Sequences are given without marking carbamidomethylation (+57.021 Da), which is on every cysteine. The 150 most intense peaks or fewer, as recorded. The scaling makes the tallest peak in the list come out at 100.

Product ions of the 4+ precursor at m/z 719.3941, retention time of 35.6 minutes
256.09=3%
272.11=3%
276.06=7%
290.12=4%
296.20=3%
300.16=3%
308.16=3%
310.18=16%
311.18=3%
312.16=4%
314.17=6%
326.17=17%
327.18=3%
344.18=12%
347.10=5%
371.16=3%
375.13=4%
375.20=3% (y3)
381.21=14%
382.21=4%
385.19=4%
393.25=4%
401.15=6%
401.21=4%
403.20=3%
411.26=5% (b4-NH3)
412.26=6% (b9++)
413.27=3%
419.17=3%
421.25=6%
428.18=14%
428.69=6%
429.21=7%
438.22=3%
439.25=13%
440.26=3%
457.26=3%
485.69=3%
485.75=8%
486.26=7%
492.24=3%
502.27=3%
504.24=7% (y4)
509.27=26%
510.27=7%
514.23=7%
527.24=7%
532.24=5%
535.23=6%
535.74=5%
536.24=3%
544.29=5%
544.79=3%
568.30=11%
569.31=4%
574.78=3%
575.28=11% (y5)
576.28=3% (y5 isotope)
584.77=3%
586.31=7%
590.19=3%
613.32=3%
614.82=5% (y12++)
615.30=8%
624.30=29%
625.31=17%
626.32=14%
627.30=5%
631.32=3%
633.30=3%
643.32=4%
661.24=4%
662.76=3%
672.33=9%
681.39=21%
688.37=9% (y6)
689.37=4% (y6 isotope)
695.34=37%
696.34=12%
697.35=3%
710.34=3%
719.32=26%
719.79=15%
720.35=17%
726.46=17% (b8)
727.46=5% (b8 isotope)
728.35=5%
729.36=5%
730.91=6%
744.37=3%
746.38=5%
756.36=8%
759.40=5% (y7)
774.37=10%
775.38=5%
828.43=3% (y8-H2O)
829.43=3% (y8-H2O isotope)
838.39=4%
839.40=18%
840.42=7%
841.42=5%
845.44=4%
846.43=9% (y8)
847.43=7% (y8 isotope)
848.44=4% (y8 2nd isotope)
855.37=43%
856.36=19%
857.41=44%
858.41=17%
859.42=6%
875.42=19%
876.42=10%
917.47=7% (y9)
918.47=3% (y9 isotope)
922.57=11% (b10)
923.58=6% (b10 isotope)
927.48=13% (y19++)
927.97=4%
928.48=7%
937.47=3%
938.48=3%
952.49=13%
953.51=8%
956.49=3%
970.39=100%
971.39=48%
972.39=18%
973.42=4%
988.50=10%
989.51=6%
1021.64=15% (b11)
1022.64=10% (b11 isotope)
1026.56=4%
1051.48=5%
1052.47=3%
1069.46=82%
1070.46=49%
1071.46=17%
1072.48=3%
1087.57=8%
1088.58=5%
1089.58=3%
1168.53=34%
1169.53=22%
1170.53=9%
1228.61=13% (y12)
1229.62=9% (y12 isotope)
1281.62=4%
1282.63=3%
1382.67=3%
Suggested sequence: KLVSAAGVPVVPGSEGVVPDVASALAEAER
Assignment confidence: probable
Mods: none
Formula: C126H212N34O42
Error: -0.9 ppm
Explained intensity: 13%
Cleavages seen: 12 of 29
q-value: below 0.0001
Residues the ladder does not order: K1-V8, P12-V18, P19-V21, A28-R30

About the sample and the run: The sample analysed here came from Myxococcus xanthus DK 1622. The study asks how the phosphorylated single-domain response regulator EpsW activates exopolysaccharide biosynthesis in Myxococcus xanthus. It compares whole-cell proteomes of an epsW deletion mutant and wild type, and uses MiniTurbo proximity labelling (mTurbo-EpsW versus an sfGFP-mTurbo control) in wild type, difE and difD difG mutant backgrounds to find EpsW interaction partners. Sample conditions: strain: DK1622 background; material: cells. Cleavage enzyme: trypsin. Run on Orbitrap Exploris 480, fragmented with HCD.